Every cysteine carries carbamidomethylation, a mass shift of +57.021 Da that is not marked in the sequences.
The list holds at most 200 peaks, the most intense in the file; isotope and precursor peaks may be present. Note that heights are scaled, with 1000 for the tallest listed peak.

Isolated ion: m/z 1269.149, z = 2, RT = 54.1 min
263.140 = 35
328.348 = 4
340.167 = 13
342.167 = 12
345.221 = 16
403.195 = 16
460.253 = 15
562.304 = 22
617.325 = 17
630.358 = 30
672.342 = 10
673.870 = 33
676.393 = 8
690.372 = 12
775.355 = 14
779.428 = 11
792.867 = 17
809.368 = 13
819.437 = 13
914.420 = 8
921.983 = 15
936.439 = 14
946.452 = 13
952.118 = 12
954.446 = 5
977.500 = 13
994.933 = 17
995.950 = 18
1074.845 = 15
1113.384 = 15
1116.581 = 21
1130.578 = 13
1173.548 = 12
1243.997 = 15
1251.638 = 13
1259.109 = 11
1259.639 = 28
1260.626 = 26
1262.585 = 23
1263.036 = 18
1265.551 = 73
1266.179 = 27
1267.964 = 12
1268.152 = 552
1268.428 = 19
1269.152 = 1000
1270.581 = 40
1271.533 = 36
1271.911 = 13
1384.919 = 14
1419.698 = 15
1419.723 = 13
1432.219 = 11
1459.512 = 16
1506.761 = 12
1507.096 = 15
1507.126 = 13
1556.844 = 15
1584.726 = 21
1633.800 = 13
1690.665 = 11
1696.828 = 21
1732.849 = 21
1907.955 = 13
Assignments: [(1269.152, "prec^2"), (630.358, "y6"), (1260.626, "prec-NH3^2"), (345.221, "y3"), (460.253, "y4"), (1907.955, "b17"), (977.500, "b9"), (1506.761, "b14")]
Peptide: LLAETYGQTTTDVLCQIGLDGLR
Posterior probability: 0.60

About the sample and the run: organism=Arabidopsis thaliana. The protease used was trypsin. Spectra from maXis.